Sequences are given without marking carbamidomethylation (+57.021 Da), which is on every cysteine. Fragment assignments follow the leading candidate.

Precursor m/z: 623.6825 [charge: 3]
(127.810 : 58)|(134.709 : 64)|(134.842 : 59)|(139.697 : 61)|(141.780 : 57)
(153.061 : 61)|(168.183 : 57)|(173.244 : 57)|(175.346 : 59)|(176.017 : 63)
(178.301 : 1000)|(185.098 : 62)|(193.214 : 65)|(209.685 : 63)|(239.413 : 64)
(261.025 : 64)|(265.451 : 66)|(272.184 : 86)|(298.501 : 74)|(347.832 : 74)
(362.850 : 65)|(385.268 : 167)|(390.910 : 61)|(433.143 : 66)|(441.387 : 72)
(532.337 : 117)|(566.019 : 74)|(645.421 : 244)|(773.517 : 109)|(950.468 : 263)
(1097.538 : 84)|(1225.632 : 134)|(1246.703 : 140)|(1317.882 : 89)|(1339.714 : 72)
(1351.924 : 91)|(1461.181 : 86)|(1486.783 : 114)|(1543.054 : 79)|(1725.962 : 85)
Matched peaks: 272.184 [z2 +IR]; 385.268 [z3 +I]; 532.337 [z4 +F]; 645.421 [z5 +L]; 773.517 [z6 +K]; 1246.703 [z10]; 950.468 [c9]; 1097.538 [c10 +F]; 1225.632 [c11 +K]; 1725.962 [z15+H]
Match: QLPPNGDPNFKLFIIR 90%
PTMs: none
Formula: C88H137N23O22
Intensity explained: 32%
Bond coverage: 7 of 15
Source protein: Far upstream element-binding protein 2 (KHSRP, Q92945)
Protein positions: 463-478
Protein's organism: Homo sapiens
Order taken from the database: Q1-G6, D7-N9, I15-R16

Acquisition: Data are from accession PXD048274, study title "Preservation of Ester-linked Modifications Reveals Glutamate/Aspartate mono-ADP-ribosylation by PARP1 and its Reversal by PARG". The biological source of the sample is Homo sapiens. Sample details: strain: U2OS; material: cells; genotype: HPF1 knockout; treatment: hydrogen peroxide; dose: 2 mM; time: 10 min; extract: nuclear soluble fraction, mono-ADP-ribose peptide enrichment. Digestion enzyme: trypsin. Peptides were fragmented with ETD and the spectra were recorded on Orbitrap Fusion Lumos.